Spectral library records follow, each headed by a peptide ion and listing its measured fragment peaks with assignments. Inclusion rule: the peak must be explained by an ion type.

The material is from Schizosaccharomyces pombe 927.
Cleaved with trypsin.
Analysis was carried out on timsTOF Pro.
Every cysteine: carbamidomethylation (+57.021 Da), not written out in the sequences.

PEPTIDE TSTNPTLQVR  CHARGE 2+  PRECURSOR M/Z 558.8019
402.241	11	y3+
515.328	16	y4+
616.378	12	y5+
697.361	16	b7-H2O+
713.425	100	y6+
827.466	34	y7+
Assignment confidence: secure